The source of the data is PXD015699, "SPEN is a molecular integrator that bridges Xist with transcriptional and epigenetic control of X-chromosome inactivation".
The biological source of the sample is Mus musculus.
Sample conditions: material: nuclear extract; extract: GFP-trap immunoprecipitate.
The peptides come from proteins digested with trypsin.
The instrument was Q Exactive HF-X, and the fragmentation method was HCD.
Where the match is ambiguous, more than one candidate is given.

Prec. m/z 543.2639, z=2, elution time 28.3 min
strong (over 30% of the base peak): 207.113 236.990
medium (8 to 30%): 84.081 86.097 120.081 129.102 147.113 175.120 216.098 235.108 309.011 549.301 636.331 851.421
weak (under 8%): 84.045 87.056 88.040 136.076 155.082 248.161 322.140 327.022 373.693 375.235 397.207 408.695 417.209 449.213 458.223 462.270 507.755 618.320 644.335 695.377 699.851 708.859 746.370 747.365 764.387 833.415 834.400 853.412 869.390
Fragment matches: 175.12: y1, 375.24: y3, 462.27: y4, 549.30: y5, 636.33: y6, 764.39: y7, 851.42: y8, 235.11: b2, 322.14: b3, 618.32: y6-H2O, 747.37: y7-NH3, 373.69: y7-H2O^2+, 833.42: y8-H2O, 834.40: y8-NH3, 417.21: y8-H2O^2+, 207.11: a2, 216.10: int SQ, 84.05: Q-NH3 immonium, 86.10: L/I immonium, 120.08: F immonium
Putative peptide: SFSQSSSLSR [firm]
Modifications: none
Chemical formula: C44H72N14O18
Precursor mass error: -1.5 ppm
Bonds covered: 7 of 9